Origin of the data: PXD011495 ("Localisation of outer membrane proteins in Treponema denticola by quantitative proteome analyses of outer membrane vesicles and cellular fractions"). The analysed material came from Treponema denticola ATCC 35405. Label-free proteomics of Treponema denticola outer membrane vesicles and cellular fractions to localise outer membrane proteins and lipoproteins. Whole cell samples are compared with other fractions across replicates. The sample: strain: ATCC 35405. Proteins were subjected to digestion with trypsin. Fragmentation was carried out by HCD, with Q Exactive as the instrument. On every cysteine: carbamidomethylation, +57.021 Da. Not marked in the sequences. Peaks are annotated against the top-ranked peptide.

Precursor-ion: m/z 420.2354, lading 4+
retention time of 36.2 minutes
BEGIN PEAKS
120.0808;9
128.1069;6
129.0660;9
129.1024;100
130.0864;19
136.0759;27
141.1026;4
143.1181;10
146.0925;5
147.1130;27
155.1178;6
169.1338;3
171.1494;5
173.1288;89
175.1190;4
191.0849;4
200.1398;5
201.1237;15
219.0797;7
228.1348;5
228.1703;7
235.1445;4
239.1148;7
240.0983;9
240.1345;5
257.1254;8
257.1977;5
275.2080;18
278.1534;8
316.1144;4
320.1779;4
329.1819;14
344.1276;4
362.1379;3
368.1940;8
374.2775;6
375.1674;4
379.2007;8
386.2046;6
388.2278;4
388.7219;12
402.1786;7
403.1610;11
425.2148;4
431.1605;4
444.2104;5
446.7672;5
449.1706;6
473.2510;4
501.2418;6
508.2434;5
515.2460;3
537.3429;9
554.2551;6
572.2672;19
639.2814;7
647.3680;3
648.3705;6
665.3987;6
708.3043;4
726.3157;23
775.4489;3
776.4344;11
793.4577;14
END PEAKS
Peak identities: y1-18 at 129.1024, imm. Y at 136.0759, y1 at 147.1130, b6 at 572.2672, y1-17 at 130.0864, y2 at 275.2080, int(AKE) at 329.1819, y6 at 793.4577, y6-17^2 at 388.7219, y6-17 at 776.4344, b2 at 129.0660, y4 at 537.3429, b3-18^2 at 120.0808, b4-18 at 368.1940, y5 at 665.3987, y5-17 at 648.3705, b6-18 at 554.2551, b4 at 386.2046, y3 at 374.2775, int(KEEG) at 444.2104, y2-18 at 257.1977, y7^2 at 446.7672, b3-17 at 240.1345, int(EEG) at 316.1144, b5 at 515.2460
Ranked matches:
  GAKEEGITVQQYVKK (high, 99%)
Mods: none; Molecular formula: C74H124N20O24; Backbone bonds with an ion: 11 of 14; Measured neutral mass: 1676.912 Da